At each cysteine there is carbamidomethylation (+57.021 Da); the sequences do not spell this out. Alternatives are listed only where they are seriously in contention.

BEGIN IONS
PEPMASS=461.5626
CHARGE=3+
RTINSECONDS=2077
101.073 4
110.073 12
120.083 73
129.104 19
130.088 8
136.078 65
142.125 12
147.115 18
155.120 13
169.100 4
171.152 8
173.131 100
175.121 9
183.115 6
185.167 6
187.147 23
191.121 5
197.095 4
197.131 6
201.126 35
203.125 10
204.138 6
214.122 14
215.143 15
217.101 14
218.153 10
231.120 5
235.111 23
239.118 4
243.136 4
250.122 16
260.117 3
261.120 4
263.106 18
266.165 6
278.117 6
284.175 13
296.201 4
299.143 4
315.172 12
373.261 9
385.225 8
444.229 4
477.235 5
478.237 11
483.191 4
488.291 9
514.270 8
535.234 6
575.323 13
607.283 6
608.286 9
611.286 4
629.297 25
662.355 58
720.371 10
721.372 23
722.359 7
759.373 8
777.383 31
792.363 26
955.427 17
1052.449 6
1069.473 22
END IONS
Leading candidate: ITVNYYDETHK
Confidence in the match: 0.99
Modifications: none; Backbone bonds with an ion: 9 of 10; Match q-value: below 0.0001; Protein match: Phosphoesterase (CKN69_12920, A0A2R8A1R2); Position in protein: 149-159; Organism: Carnobacterium divergens; Residues the ladder does not order: I1-T2
Peak identities:
* 110.073 = imm. H
* 129.104 = y1-H2O
* 130.088 = y1-NH3
* 136.078 = imm. Y
* 147.115 = y1
* 187.147 = a2
* 197.131 = b2-H2O
* 215.143 = b2
* 266.165 = y2-H2O
* 284.175 = y2
* 296.201 = b3-H2O
* 315.172 = internal TVN
* 385.225 = y3
* 478.237 = internal TVNY
* 483.191 = internal DETH
* 514.270 = y4
* 611.286 = y5-H2O
* 629.297 = y5
* 792.363 = y6
* 955.427 = y7
* 1052.449 = y8-NH3
* 1069.473 = y8

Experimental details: Sample conditions: material: bacterial cells; medium: meat simulation medium; time: exponential growth phase. The proteins were cleaved with trypsin. Measured on Q Exactive HF-X (HCD).